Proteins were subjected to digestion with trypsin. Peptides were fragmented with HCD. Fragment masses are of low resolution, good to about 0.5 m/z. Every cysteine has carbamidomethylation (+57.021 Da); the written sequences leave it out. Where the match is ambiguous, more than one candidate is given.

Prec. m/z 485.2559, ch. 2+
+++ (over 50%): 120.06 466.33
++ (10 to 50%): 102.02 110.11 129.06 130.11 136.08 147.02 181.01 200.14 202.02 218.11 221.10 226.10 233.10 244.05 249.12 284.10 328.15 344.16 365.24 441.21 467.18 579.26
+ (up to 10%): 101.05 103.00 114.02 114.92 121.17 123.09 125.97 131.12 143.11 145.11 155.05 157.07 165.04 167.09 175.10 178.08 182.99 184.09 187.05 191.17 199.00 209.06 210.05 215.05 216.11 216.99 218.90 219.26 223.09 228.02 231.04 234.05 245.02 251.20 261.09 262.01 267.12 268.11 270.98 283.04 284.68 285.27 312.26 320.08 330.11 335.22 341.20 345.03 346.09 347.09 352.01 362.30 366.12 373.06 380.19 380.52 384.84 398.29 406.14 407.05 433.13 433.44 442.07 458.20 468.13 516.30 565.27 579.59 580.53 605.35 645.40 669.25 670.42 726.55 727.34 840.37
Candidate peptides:
- ENFITFAK, very strong, 99%
Mass error: +0.5 ppm; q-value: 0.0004; Precursor neutral mass: 968.497 Da; Stretches of unproven order: none
Explained peaks: a1 102.02, imm F 120.06, y1-H2O 129.06, y1 147.02, y2-H2O 200.14, a2 216.11, y2 218.11, b2-H2O 226.10, b2 244.05, y3 365.24, y3 iso1 366.12, b3-H2O 373.06, y4 466.33, y4 iso1 467.18, y5 579.26, b5 605.35, y6 726.55, y7 840.37